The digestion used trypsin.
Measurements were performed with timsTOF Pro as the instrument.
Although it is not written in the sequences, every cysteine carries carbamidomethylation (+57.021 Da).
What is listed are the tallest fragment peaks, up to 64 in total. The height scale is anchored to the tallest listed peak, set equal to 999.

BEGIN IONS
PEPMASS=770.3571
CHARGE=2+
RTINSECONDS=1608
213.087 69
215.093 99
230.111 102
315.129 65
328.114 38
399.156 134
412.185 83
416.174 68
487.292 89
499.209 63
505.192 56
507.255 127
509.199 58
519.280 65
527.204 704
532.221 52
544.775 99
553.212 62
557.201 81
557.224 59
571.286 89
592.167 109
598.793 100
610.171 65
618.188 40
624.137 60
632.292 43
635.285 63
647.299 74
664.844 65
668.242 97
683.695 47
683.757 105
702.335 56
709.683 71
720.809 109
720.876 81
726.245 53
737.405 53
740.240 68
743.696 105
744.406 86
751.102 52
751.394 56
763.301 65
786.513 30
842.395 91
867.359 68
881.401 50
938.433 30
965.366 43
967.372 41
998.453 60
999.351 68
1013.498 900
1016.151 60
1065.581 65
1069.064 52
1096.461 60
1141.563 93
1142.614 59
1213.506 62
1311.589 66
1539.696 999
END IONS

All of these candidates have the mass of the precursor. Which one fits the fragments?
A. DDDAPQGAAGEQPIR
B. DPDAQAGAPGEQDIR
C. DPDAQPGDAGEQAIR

C. Matches among the b and y ions: 0 for A, 8 for B and 11 for C.

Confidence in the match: 0.99
Annotated peaks: y4 = 487.292; y7 = 744.406; y10 = 1013.498; y10^2 = 507.255; y11 = 1141.563; y11^2 = 571.286; b2 = 213.087; b3 = 328.114; b4 = 399.156; b5 = 527.204; b9 = 867.359; y8-NH3 = 842.395; b5-H2O = 509.199; int DAQ = 315.129; int PDAQ = 412.185